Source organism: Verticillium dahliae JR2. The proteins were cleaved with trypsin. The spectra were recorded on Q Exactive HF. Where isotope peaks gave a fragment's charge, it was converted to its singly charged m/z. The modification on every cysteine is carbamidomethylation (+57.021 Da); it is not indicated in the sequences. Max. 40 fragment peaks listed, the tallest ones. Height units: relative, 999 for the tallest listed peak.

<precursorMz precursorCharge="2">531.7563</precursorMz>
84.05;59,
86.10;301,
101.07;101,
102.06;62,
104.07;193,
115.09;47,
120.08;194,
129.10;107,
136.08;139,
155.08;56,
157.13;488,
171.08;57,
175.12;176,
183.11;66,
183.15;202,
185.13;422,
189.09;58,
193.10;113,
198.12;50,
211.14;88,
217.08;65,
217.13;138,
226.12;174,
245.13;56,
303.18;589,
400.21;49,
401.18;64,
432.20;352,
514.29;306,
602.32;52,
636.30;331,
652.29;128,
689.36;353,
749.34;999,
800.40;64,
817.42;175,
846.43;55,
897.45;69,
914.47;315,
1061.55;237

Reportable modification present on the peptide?
No, none.

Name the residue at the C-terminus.
Arginine, written R.

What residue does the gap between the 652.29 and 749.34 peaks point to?
With a residue mass of 97.05, proline (P) matches the gap of 97.05.

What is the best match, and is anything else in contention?
ALEPGYPCR
Confidence in the match: confident, 99%

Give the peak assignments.
175.12 y1, 432.20 y3, 652.29 y5, 749.34 y6, 185.13 b2, 157.13 a2, 84.05 imm(E-H2O), 86.10 imm(L/I), 102.06 imm(E), 136.08 imm(Y)

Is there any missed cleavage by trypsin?
Zero.

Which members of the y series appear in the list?
y1, y3, y5 and y6.

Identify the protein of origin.
L-arabinitol 4-dehydrogenase (BJF96_g8666, A0A2J8BTK9), residues 89 to 97.

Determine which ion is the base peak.
m/z 749.34 is y6: the last 6 residues (PGYPCR), charge 1+.